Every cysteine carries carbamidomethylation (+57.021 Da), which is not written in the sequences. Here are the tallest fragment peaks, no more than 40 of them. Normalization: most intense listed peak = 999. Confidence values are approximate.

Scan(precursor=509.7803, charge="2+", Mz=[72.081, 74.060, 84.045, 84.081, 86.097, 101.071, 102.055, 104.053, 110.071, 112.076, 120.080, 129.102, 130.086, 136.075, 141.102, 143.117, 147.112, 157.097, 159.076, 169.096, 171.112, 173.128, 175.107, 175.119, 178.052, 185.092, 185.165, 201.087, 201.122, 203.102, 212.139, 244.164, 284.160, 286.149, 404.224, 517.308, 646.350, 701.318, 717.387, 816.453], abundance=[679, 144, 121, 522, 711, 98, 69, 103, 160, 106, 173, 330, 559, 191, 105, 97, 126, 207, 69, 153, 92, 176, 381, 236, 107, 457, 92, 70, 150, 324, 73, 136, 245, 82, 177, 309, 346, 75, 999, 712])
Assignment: TTVAELTQR
Reliability: very high
Molecular formula: C42H75N13O16
Bonds covered: 6 of 8
Precursor neutral mass: 1017.546 Da
Peptide ends: one end was not made by the enzyme
Order not shown by the fragments: T7-Q8
Peak identities: 175.119 is y(1) | 404.224 is y(3) | 517.308 is y(4) | 646.350 is y(5) | 717.387 is y(6) | 816.453 is y(7) | 203.102 is b(2) | 286.149 is y(2)-NH3 | 185.092 is b(2)-H2O | 284.160 is b(3)-H2O | 74.060 is a(1) | 175.107 is a(2) | 143.117 is internal-VA-CO | 171.112 is internal-VA | 173.128 is internal-TV-CO | 201.087 is internal-AE | 201.122 is internal-TV | 72.081 is V immonium | 84.045 is E-H2O immonium | 86.097 is L/I immonium | 101.071 is Q immonium | 102.055 is E immonium

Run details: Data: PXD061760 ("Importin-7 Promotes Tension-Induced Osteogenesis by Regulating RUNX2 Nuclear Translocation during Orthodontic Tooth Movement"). Sample: Rattus norvegicus. Sample details: material: bone marrow mesenchymal stem cells (lysate); pull-down: IgG control; extract: immunoprecipitate. Digest: trypsin. Spectra were acquired on Q Exactive. The peak lists were processed by MaxQuant, which moves fragments of known charge to their 1+ m/z.